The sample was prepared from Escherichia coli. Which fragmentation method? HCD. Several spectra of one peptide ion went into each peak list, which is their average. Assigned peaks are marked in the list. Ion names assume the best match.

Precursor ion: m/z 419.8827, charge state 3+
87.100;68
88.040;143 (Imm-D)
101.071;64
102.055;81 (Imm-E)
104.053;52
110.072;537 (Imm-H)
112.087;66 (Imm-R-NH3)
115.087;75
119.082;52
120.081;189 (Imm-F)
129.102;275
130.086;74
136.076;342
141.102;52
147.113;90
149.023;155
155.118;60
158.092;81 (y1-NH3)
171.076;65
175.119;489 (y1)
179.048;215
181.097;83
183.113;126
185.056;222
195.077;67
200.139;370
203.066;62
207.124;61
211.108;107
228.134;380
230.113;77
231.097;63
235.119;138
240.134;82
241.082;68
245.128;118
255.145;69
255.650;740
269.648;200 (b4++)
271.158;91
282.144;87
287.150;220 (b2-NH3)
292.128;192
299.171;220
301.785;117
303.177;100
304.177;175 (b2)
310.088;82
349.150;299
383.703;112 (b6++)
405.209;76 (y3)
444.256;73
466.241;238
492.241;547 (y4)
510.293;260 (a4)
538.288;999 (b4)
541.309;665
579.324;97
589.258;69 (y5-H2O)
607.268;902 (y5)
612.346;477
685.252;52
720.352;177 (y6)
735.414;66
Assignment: FRPHIDSTER (prob. 99%)
Modified residues: none
Molecular formula: C54H84N18O17
Theoretical neutral mass: 1256.6262 Da
Intensity explained: 42%
Cleavages seen: 6 of 9
Source protein: Uncharacterized protein YbgA (ybgA, P24252)
Position in protein: 103-112